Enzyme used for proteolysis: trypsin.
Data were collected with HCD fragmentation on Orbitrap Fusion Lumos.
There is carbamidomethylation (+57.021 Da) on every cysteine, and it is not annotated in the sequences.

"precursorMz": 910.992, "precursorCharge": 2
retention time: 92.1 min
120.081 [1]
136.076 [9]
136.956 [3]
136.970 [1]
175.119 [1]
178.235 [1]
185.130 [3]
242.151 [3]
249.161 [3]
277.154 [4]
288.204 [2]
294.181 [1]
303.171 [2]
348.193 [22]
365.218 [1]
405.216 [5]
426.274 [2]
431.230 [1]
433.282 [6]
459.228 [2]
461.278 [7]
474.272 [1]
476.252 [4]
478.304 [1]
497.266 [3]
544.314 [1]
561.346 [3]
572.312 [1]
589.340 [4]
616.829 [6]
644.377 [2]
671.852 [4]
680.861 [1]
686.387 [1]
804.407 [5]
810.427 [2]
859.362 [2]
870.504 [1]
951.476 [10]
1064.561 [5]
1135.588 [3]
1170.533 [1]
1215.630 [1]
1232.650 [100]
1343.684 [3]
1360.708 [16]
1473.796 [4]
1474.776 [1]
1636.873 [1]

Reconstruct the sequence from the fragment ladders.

With m/z 910.992 and charge 2+, the precursor has a neutral mass of 1819.969 Da.

The y ions, taken from the C-terminus, build up from water plus a proton (19.018):
y1 175.119: +156.101 = R
y2 288.204: +113.085 = L/I
y? 474.272: +186.068 = maybe W, or A + D, or E + G; order not shown
y? 644.377: +170.105 = maybe A + V, or G + L/I; order not shown
y? 804.407: +160.030 = C(+57.02)
y? 951.476: +147.069 = F
y? 1064.561: +113.085 = L/I
y? 1135.588: +71.027 = A
y? 1232.650: +97.062 = P
y? 1360.708: +128.058 = Q
y? 1473.796: +113.088 = L/I
y? 1636.873: +163.077 = Y
Final y -> MH+: 184.10 = maybe A + L/I, or P + S; order not shown

Series: b; read from: N-terminus; start: a proton (1.007):
b2 185.130: +184.123 = maybe A + L/I; order not shown
b3 348.193: +163.063 = Y
b4 461.278: +113.085 = L/I
b5 589.340: +128.062 = Q
b6 686.387: +97.047 = P
b8 870.504: +184.117 = maybe A + L/I; order not shown

Sequence with mass gaps: {184.123}YLQPALFC{170.105}{186.068}LR. Mass does not tell L from I, so L stands for either.

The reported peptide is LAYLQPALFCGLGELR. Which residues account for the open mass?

184.123 Da is LA, whose residues add up to 184.121.
170.105 Da is GL, whose residues add up to 170.106.
186.068 Da is GE, whose residues add up to 186.064.
The peptide's calculated mass is 1819.965 Da.

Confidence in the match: firm, 99%
Peaks accounted for:
* 120.08 = imm(F)
* 136.08 = imm(Y)
* 175.12 = y1
* 185.13 = b2
* 242.15 = int(LQ)
* 249.16 = int(YL-CO)
* 277.15 = int(YL)
* 288.20 = y2
* 348.19 = b3
* 405.22 = int(YLQ)
* 433.28 = a4
* 461.28 = b4
* 474.27 = y4
* 476.25 = int(AYLQ)
* 561.35 = a5
* 572.31 = b5-NH3
* 589.34 = b5
* 616.83 = y11^2
* 644.38 = y6
* 671.85 = y12-H2O^2
* 680.86 = y12^2
* 686.39 = b6
* 804.41 = y7
* 810.43 = y14-NH3^2
* 870.50 = b8
* 951.48 = y8
* 1064.56 = y9
* 1135.59 = y10
* 1215.63 = y11-NH3
* 1232.65 = y11
* 1343.68 = y12-NH3
* 1360.71 = y12
* 1473.80 = y13
* 1636.87 = y14